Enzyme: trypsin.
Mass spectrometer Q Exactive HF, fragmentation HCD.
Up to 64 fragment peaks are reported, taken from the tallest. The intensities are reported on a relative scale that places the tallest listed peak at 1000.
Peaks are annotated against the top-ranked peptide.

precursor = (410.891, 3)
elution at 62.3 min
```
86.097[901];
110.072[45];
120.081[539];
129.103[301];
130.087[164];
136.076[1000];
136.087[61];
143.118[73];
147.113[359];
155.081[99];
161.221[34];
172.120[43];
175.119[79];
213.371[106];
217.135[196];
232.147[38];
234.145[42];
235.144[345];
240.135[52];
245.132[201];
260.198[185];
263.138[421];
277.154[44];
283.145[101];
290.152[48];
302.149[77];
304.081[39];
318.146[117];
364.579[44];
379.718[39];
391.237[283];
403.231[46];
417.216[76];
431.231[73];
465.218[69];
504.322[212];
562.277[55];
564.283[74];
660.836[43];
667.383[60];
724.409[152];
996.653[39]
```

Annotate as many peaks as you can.
147.11: y1 +K
260.20: y2 +I
391.24: y3 +M
504.32: y4 +I
667.38: y5 +Y
724.41: y6 +G
263.14: b2 +VY
564.28: b5 +FPG
129.10: y1-H2O
130.09: y1-NH3
245.13: b2-H2O
235.14: a2
155.08: internal PG
277.15: internal YI
302.15: internal FPG
318.15: internal PGY
431.23: internal PGYI
465.22: internal GYIM
86.10: immonium L/I
120.08: immonium F
136.08: immonium Y

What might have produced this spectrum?
1. VYFPGYIMIK | 0.99